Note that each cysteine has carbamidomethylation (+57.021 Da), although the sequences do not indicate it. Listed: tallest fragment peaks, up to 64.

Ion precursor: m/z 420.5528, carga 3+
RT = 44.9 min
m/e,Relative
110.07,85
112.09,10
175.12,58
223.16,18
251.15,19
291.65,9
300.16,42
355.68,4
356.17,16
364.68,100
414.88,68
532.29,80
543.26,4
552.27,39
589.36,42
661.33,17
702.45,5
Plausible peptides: {"RFIDEHMRR": "98%"}
Elemental formula: C53H86N20O14S
Explained intensity: 86%
Backbone bonds with an ion: 4 of 8
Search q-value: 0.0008
Measured neutral mass: 1258.637 Da
Residues the ladder does not order: F2-D4, H6-R8
Labelled peaks: 364.68 -> y5++ | 110.07 -> imm H | 532.29 -> b4 | 414.88 -> p-NH3+++ | 175.12 -> y1 | 300.16 -> y4++ | 552.27 -> y8++ | 661.33 -> b5 | 356.17 -> y5-NH3++ | 112.09 -> imm R-NH3 | 291.65 -> y4-NH3++ | 355.68 -> y5-H2O++ | 543.26 -> b8++

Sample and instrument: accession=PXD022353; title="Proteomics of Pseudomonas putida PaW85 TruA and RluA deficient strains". The sample was prepared from Pseudomonas putida KT2440. Digest: trypsin. Mass spectrometer used: LTQ Orbitrap XL.